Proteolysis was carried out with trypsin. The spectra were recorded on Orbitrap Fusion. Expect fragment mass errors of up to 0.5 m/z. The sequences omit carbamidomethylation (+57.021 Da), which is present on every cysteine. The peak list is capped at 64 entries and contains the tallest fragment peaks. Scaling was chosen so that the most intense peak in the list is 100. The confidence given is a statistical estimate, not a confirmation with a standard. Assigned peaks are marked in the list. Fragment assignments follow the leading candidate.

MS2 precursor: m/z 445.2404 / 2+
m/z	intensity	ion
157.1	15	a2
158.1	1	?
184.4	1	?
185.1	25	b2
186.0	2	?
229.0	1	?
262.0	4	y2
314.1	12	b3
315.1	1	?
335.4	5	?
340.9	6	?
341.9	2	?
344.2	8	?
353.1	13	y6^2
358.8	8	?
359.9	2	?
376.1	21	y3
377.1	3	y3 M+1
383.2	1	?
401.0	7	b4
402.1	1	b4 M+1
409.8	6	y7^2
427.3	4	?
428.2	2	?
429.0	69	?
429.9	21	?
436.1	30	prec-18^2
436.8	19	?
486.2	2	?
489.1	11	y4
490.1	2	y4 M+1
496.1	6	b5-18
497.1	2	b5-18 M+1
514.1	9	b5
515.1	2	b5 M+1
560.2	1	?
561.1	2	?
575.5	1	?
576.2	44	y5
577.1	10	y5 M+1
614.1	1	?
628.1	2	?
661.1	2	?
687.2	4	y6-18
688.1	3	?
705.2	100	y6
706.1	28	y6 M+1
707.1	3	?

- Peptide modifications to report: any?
  No, none.

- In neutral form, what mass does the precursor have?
  It comes to 888.466 Da, via (m/z − 1.00728) × 2.

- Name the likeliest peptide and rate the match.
  ALESLNSR (0.99)

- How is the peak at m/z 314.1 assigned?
  What appears at m/z 314.1 is b3, namely the first 3 residues (ALE), charge 1+.

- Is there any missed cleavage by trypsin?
  No missed sites.